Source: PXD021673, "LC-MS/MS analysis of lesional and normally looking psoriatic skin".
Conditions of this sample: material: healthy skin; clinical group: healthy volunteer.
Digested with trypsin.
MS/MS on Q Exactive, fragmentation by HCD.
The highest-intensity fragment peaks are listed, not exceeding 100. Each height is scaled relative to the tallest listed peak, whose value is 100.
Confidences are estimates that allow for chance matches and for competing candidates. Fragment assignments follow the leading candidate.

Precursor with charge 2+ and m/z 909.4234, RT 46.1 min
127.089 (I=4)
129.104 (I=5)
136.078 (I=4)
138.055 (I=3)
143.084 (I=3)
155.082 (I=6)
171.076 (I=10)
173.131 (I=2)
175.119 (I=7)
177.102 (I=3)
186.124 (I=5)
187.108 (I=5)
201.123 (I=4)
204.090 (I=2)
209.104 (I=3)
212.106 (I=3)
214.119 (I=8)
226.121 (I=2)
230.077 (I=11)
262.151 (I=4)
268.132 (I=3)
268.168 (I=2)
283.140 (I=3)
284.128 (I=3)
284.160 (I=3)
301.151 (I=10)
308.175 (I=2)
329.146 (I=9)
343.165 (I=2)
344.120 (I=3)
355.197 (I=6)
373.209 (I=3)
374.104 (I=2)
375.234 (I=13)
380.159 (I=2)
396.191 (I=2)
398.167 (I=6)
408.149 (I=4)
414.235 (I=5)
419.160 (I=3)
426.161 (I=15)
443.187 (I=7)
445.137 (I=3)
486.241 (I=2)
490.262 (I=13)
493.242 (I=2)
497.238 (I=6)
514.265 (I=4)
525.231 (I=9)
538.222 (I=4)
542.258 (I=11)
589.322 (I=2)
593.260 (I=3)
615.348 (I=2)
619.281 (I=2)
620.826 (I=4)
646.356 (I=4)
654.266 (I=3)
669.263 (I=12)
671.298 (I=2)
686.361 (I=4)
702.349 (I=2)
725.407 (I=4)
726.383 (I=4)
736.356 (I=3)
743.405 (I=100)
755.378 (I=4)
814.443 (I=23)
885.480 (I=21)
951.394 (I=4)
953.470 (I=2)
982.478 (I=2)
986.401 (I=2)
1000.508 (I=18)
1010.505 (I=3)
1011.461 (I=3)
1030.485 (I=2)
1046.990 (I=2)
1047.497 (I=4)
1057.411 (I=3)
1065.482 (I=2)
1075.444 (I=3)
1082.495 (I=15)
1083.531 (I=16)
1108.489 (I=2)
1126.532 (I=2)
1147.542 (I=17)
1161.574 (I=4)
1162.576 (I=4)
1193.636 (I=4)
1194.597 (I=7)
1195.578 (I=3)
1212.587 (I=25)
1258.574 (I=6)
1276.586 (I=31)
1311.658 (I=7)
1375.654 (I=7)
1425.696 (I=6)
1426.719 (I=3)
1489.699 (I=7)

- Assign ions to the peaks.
  743.405 (y7), 1276.586 (y12), 1212.587 (y12-CH4SO), 814.443 (y8), 885.480 (y9), 1000.508 (y10), 1147.542 (y11), 426.161 (b5-NH3), 375.234 (y3), 490.262 (y4), 542.258 (b6), 230.077 (b3), 301.151 (a4), 525.231 (b6-NH3), 329.146 (b4), 214.119 (int VN), 1375.654 (y13), 1489.699 (y14), 1311.658 (y13-CH4SO), 443.187 (b5), 175.119 (y1), 155.082 (int PG), 1425.696 (y14-CH4SO), 1258.574 (y12-H2O), 186.124 (int VN-CO), 262.151 (y2), 726.383 (y7-NH3), 646.356 (y6), 201.123 (int LS), 514.265 (a6), 1075.444 (b11), 226.121 (int APG), 671.298 (b7), 1108.489 (b12-CH4SO)

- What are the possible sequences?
  GGDVNVEM(+15.99)DAAPGVDLSR (0.99)

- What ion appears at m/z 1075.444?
  m/z 1075.444 = b11; the first 11 residues (GGDVNVEMDAA), charge 1+.